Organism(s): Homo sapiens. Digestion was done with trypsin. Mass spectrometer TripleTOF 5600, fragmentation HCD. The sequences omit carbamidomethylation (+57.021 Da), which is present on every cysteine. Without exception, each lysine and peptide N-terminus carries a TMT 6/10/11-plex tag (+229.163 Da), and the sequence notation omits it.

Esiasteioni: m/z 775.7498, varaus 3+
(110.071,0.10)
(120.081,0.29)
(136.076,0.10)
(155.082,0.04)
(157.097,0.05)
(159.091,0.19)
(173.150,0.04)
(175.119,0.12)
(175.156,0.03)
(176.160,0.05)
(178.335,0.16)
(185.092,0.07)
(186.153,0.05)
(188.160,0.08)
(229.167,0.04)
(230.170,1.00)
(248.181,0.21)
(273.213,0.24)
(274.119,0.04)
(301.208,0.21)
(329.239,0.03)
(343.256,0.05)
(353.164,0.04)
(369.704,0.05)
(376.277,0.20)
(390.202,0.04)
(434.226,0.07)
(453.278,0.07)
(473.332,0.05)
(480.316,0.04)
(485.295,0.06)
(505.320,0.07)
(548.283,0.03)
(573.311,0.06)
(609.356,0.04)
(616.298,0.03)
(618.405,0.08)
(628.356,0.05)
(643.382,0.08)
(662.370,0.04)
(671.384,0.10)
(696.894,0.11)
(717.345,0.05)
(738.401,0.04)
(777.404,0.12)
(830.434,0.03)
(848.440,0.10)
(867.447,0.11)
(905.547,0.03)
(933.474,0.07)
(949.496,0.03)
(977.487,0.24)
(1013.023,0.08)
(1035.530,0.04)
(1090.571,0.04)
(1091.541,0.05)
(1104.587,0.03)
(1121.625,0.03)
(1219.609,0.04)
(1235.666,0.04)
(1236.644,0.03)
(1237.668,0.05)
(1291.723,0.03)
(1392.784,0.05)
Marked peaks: 376.28 -> y1; 505.32 -> y2; 618.41 -> y3; 905.55 -> y5; 453.28 -> y5++; 1121.63 -> y7; 1291.72 -> y9; 1392.78 -> y10; 696.89 -> y10++; 1013.02 -> y15++; 301.21 -> b1; 485.30 -> b3; 933.47 -> b6; 1091.54 -> b8; 1104.59 -> y7-NH3; 273.21 -> a1; 120.08 -> F immonium; 159.09 -> W immonium; 230.17 -> whole tag
Peptide call: APSWFDTGLSEMRLEK
Probability: 99%
Modified residues: only the fixed ones; Formula: C99[13C]8H167N23[15N]2O30S; Theoretical neutral mass: 2324.2240 Da; Error: +1.5 ppm; Matched intensity: 50%; Cleavages seen: 10 of 15; Source protein: Alpha-crystallin B chain (CRYAB, P02511); Protein's organism: Homo sapiens; Neutral mass: 2324.228 Da; Residues whose order the peaks leave open: P2-S3, W4-D6, S10-E11, M12-R13